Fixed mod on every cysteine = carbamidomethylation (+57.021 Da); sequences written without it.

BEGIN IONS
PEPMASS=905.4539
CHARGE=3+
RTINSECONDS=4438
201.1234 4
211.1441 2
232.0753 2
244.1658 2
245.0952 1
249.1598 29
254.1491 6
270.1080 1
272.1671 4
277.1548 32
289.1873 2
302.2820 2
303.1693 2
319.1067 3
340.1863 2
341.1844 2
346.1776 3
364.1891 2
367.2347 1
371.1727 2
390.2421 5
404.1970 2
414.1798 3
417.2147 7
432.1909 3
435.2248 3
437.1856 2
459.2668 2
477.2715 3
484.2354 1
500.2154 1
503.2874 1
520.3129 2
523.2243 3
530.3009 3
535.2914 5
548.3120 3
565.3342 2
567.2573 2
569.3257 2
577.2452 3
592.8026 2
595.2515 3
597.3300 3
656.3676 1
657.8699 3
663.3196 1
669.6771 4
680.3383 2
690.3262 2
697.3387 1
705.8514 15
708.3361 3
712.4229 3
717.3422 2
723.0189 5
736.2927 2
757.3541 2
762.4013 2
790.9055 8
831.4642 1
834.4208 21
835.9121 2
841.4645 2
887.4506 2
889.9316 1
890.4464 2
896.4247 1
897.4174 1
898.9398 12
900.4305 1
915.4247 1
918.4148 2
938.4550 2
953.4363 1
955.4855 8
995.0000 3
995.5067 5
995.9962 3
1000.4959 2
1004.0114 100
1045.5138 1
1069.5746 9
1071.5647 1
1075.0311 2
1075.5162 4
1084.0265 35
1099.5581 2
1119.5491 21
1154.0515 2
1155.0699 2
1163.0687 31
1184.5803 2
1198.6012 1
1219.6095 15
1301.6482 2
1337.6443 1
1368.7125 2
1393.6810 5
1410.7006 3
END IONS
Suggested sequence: LYLSACPLESGIPEDVEEGRLNPR - 99%
Molecular formula: C117H188N32O40S | Theoretical neutral mass: 2713.3381 Da | Cleavages seen: 15 of 23 | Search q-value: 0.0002 | Neutral mass: 2713.340 Da | Stretches of unproven order: L1-Y2, P13-E14, V16-E17, G19-R24
Fragment assignments:
201.1234 int. LS
211.1441 int. PL
232.0753 int. AC
249.1598 a_2
277.1548 b_2
319.1067 int. SAC
340.1863 int. PLE
346.1776 int. YLS-H2O
364.1891 int. YLS
371.1727 int. CPL
390.2421 b_3
432.1909 int. LSAC
435.2248 int. YLSA
459.2668 b_4-H2O
477.2715 b_4
500.2154 int. CPLE
520.3129 a_5
530.3009 b_5-H2O
535.2914 y_9++
548.3120 b_5
592.8026 y_10++
690.3262 b_6-H2O
697.3387 y_12-NH3++
705.8514 y_12++
708.3361 b_6
712.4229 y_6
762.4013 y_13++
790.9055 y_14++
834.4208 y_15++
841.4645 y_7
889.9316 y_16-H2O++
898.9398 y_16++
955.4855 y_17++
995.0000 y_18-H2O++
995.5067 y_18-NH3++
1004.0114 y_18++
1069.5746 y_9
1075.0311 y_19-H2O++
1075.5162 y_19-NH3++
1084.0265 y_19++
1119.5491 y_20++
1154.0515 y_21-H2O++
1163.0687 y_21++
1219.6095 y_22++
1393.6810 y_12-NH3
1410.7006 y_12

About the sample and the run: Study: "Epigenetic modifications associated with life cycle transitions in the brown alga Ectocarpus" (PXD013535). The sample was sourced from Ectocarpus siliculosus. The sample: strain: Ec32; material: histones from isolated nuclei; extract: acid-extracted histones, SDS-PAGE gel band, protease digest. The digesting enzyme was trypsin. Instrument = Q Exactive HF-X; fragmentation = HCD.